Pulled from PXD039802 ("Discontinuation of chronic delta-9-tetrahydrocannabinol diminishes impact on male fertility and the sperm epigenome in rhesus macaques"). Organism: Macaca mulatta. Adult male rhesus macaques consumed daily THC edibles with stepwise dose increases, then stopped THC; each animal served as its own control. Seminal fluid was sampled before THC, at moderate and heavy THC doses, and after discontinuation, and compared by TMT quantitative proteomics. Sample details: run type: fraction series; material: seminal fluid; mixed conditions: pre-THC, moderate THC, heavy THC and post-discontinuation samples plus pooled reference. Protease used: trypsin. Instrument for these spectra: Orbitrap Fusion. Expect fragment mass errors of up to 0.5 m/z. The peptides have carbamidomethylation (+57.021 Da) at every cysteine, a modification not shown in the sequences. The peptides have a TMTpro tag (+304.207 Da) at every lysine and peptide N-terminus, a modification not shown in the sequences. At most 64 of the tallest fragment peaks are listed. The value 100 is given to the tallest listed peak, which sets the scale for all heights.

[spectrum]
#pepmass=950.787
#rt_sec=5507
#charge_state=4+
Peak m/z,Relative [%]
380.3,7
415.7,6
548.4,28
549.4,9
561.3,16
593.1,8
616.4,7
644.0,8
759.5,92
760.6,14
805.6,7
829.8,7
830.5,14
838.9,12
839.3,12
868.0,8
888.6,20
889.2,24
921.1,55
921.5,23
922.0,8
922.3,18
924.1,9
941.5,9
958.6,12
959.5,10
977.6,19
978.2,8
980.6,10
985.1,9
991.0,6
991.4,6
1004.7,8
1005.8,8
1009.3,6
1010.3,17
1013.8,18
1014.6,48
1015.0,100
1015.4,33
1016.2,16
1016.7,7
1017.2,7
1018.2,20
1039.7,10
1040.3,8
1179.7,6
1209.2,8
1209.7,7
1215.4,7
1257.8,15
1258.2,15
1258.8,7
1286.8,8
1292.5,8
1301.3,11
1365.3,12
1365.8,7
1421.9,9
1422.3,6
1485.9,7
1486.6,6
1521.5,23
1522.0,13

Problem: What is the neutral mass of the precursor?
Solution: M = (m/z − 1.00728) × 4 = 3799.119 Da.

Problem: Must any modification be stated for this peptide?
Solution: No, there is none to report.

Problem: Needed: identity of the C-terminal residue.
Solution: It is lysine (K).

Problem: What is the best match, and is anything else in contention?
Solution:
1) VVSQSSIYSQTENLIAGKSQIQAPNPK - 99%

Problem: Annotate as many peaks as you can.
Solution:
y4(2+): 380.3
y5(2+): 415.7
y2: 548.4
y2 isotope: 549.4
y9(2+): 644.0
y4: 759.5
y4 isotope: 760.6
b5: 805.6
y5: 830.5
y11(2+): 888.6
b14(2+): 921.1
y12(2+): 924.1
y6-NH3: 941.5
y6: 958.6
b15(2+) or a7: 977.6
y13(2+): 980.6
b7: 1005.8
y17(2+): 1209.2
b18(2+): 1257.8
y9: 1286.8
b19-H2O(2+): 1292.5
b19(2+): 1301.3
b20(2+): 1365.3
b21(2+): 1421.9
b22(2+): 1485.9
b23(2+): 1521.5

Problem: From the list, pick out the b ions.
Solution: b5, b7, b14, b18, b19, b20, b21, b22 and b23.

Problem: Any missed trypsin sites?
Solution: The enzyme failed to cut after K18, giving a count of 1.

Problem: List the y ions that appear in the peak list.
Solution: y2, y4, y5, y6, y9, y11, y12, y13 and y17.

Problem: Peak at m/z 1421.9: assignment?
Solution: mz=1421.9; ion=b21(2+); description=the first 21 residues (VVSQSSIYSQTENLIAGKSQI), charge 2+